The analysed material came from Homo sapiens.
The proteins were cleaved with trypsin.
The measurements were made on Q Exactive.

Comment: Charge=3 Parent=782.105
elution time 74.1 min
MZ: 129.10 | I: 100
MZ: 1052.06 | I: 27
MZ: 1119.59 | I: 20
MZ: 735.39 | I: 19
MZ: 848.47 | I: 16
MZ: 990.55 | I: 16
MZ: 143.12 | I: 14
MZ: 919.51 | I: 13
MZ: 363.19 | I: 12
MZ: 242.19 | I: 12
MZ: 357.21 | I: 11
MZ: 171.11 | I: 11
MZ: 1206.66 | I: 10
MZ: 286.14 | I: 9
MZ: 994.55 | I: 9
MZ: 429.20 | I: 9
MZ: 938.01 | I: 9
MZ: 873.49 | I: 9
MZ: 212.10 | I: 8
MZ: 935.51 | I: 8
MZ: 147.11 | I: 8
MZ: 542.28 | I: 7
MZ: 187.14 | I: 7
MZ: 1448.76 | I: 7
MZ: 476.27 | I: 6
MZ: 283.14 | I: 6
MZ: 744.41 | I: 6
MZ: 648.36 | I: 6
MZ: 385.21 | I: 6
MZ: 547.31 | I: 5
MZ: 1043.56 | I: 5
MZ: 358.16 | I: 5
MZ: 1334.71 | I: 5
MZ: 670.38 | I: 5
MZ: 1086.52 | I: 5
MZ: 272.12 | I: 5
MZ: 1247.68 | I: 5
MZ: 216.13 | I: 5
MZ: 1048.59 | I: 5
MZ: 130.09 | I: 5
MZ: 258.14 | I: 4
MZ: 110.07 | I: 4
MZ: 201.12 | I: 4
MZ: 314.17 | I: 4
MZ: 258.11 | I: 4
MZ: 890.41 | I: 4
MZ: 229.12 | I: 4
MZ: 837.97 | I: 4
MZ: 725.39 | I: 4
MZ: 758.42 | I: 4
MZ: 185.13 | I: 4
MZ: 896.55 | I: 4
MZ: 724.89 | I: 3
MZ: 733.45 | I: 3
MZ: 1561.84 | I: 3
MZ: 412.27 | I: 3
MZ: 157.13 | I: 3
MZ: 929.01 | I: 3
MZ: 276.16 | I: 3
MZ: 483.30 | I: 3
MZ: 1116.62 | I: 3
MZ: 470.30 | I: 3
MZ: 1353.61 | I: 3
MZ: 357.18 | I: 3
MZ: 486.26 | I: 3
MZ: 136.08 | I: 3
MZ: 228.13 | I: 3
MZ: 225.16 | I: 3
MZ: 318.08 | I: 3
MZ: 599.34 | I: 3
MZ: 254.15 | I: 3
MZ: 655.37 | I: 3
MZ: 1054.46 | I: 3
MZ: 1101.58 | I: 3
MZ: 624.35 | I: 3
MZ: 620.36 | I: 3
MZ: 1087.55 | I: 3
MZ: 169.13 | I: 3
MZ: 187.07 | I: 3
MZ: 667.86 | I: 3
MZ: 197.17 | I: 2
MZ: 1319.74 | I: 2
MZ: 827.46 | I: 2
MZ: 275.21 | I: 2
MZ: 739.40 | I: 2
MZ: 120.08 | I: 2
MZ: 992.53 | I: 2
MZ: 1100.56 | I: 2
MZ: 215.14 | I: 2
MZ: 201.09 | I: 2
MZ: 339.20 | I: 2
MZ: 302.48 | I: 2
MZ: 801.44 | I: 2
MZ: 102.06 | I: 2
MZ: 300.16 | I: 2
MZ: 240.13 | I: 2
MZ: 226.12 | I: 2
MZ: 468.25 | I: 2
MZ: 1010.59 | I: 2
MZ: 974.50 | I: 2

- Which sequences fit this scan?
  LKDLEALLNSKEAALSTALSEK
Estimated confidence: firm, 99%
Alternative assignments: none

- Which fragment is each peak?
  102.06 = imm E, 129.10 = y1-H2O, 130.09 = y1-NH3, 147.11 = y1, 157.13 = internal AL-CO, 185.13 = internal AL, 201.09 = internal EA, 201.12 = internal LS, 216.13 = internal SK, 225.16 = b2-NH3, 228.13 = internal LN, 229.12 = internal DL, 242.19 = b2, 258.14 = y2-H2O, 272.12 = internal EAA, 276.16 = y2, 314.17 = internal LEA, 339.20 = b3-H2O, 357.21 = b3, 358.16 = internal DLE, 363.19 = y3, 385.21 = internal EAAL, 429.20 = internal DLEA, 470.30 = b4, 476.27 = y4, 486.26 = internal KDLE, 547.31 = y5, 599.34 = b5, 624.35 = y12++, 648.36 = y6, 667.86 = y13++, 670.38 = b6, 724.89 = y14++, 725.39 = y14++ M+1, 735.39 = y7, 744.41 = y21+++, 837.97 = y16++, 848.47 = y8, 873.49 = y17++, 896.55 = b8, 919.51 = y9, 929.01 = y18-H2O++, 938.01 = y18++, 990.55 = y10, 994.55 = y19++, 1010.59 = b9, 1043.56 = y20-NH3++, 1052.06 = y20++, 1101.58 = y11-H2O, 1119.59 = y11, 1247.68 = y12, 1334.71 = y13, 1448.76 = y14, 1561.84 = y15